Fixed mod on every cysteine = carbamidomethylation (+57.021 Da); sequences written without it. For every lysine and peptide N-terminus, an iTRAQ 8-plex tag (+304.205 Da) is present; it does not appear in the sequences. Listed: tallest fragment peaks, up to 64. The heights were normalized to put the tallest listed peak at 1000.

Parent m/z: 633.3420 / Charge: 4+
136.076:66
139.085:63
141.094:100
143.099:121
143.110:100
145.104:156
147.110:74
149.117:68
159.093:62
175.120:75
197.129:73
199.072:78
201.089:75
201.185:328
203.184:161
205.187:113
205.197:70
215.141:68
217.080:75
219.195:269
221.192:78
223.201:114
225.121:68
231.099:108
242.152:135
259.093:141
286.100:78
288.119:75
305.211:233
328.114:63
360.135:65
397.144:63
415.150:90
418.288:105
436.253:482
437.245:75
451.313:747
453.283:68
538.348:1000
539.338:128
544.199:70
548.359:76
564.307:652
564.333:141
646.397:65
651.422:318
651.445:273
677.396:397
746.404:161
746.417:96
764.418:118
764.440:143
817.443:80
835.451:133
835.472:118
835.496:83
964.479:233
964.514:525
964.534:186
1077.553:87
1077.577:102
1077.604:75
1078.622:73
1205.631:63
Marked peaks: y1 +K at 451.313; y2 +S at 538.348; y3 +L at 651.445; b1 +M at 436.253; b2 +Q at 564.307; b3 +L at 677.396; b4 +S at 764.418; b5 +A at 835.472; b6 +E at 964.514; b7 +L at 1077.604; b8 +Q at 1205.631; b4-H2O at 746.417; b5-H2O at 817.443; int DT-H2O at 199.072; int DT at 217.080; int TE at 231.099; int EE at 259.093; int SAE at 288.119; tag ion at 305.211
First choice: MQLSAELQSDTEEILSK - 99%
PTMs: only the fixed ones
Calculated monoisotopic mass: 2529.3457 Da
Precursor error: -2.7 ppm
Intensity explained: 51%
Cleavages seen: 11 of 16
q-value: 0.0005
Protein's organism: Felis catus
Stretches of unproven order: S9-I14

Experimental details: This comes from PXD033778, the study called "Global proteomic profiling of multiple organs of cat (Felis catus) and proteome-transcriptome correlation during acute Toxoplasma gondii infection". Species of origin: Felis catus. The proteins had been digested by trypsin. Source instrument: TripleTOF 5600.